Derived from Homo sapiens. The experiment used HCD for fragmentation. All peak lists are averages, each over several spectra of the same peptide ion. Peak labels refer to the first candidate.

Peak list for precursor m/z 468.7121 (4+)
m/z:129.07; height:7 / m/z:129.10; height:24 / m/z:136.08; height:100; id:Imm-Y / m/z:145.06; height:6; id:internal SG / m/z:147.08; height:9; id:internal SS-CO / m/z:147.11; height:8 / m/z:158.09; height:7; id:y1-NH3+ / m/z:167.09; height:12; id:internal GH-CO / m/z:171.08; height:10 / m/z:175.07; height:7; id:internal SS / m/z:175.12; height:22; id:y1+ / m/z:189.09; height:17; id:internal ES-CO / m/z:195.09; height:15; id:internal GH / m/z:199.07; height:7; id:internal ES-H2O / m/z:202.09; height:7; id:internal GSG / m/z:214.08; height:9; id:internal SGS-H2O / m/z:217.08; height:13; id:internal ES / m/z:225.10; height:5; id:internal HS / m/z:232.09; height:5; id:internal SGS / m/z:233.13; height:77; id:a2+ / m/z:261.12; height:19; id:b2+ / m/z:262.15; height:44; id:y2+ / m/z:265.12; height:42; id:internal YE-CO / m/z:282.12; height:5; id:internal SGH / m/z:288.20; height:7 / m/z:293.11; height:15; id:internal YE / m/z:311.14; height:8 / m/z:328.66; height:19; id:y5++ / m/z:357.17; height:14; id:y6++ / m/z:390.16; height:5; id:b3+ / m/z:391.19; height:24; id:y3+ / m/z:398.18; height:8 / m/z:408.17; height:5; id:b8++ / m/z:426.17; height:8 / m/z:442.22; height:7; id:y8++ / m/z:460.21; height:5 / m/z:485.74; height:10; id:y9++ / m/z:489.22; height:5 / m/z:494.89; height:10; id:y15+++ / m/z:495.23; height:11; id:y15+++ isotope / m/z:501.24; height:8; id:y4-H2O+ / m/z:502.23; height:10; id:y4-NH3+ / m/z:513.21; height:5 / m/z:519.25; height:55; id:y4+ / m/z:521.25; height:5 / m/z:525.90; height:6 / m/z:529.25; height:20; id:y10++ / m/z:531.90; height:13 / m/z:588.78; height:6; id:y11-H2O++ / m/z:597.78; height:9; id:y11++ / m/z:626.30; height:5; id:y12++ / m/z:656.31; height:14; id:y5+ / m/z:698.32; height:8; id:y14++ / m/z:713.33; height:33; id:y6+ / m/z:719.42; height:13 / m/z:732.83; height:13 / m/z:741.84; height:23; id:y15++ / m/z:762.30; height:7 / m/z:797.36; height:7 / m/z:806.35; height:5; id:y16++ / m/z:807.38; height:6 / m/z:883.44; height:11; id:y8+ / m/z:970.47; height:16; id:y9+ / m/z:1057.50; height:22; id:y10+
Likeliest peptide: PYESGSGHSSGLGHQESR (99%)
Molecular formula: C76H114N26O30
Calculated monoisotopic mass: 1870.8194 Da
Bond coverage: 14 of 17
Protein match: Hornerin (HRNR, Q86YZ3)
Protein positions: 573-590